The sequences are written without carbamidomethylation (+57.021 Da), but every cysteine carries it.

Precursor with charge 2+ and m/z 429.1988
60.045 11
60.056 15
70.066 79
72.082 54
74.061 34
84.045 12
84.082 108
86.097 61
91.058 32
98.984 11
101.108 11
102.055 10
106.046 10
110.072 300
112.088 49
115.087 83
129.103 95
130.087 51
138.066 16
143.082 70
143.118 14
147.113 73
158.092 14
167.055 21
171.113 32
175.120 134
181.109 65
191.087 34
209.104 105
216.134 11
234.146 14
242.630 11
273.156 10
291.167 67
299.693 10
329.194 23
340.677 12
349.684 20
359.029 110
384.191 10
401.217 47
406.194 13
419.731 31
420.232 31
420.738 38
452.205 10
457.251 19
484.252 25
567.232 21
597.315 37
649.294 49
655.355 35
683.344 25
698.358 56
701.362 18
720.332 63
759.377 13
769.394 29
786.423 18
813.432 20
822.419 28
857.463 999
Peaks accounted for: 147.113: y1 +K | 234.146: y2 +S | 291.167: y3 +G | 406.194: y4 +D | 649.294: y6 +GW | 720.332: y7 +A | 209.104: b2 +HA | 452.205: b4 +GW | 567.232: b5 +D | 129.103: y1-H2O | 130.087: y1-NH3 | 216.134: y2-H2O | 273.156: y3-H2O | 181.109: a2 | 60.045: immonium S | 84.082: immonium K-NH3 | 101.108: immonium K | 110.072: immonium H
Interpretation: HAGWDGSK [99%]
Chemical formula: C37H52N12O12
Theoretical neutral mass: 856.3828 Da
Mass error: +0.3 ppm
Cleavages seen: 6 of 7
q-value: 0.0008

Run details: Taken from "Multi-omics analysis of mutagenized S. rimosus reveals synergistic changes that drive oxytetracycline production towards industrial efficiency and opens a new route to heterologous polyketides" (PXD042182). Sample source (organism): Streptomyces rimosus subsp. rimosus. Glass-bead lysis in ammonium bicarbonate, trifluoroethanol, DTT/iodoacetamide, trypsin digestion, SepPak cleanup; nanoLC C18 67 min gradient on Q Exactive Plus, data-dependent top 10 HCD; MaxQuant label-free quantification. Sample conditions: material: cells. Protein cleavage by trypsin. Peaks come from MaxQuant's processed lists, in which most multiply charged fragments are given as 1+.